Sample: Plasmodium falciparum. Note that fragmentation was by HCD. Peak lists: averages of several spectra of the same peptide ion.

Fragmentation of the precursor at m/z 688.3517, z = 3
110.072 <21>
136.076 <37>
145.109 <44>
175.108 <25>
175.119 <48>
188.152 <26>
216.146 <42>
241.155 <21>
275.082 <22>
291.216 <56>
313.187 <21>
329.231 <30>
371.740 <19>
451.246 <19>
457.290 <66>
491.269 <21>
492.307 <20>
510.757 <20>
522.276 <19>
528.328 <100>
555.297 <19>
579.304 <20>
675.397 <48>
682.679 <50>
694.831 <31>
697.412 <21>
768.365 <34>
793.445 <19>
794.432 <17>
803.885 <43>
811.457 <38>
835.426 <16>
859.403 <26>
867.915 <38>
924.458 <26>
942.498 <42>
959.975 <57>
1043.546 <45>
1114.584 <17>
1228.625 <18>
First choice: [iTRAQ4plex]-ALQAFC[Carbamidomethyl]NATMNSYK[iTRAQ4plex]R
Estimated probability: 0.99
Molecular formula: C83[13C]6H143N25[15N]2O25S2; Calculated mass: 2062.0332 Da; Order not fixed by the main ion series: S12-K14
Peak identities:
110.072 <21> [unknown]
136.076 <37> [imm(Y)]
145.109 <44> [intact tag]
175.108 <25> [unknown]
175.119 <48> [y1]
188.152 <26> [a1]
216.146 <42> [b1]
241.155 <21> [unknown]
275.082 <22> [internal C[Carbamidomethyl]N]
291.216 <56> [unknown]
313.187 <21> [internal LQA]
329.231 <30> [b2]
371.740 <19> [unknown]
451.246 <19> [unknown]
457.290 <66> [b3]
491.269 <21> [unknown]
492.307 <20> [unknown]
510.757 <20> [unknown]
522.276 <19> [y7²⁺]
528.328 <100> [b4]
555.297 <19> [unknown]
579.304 <20> [unknown]
675.397 <48> [b5]
682.679 <50> [prec-NH3³⁺]
694.831 <31> [y10²⁺]
697.412 <21> [y4]
768.365 <34> [y11²⁺]
793.445 <19> [y5-H2O]
794.432 <17> [y5-NH3]
803.885 <43> [y12²⁺]
811.457 <38> [y5]
835.426 <16> [b6]
859.403 <26> [y13-NH3²⁺]
867.915 <38> [y13²⁺]
924.458 <26> [y14²⁺]
942.498 <42> [y6]
959.975 <57> [unknown]
1043.546 <45> [y7]
1114.584 <17> [y8]
1228.625 <18> [y9]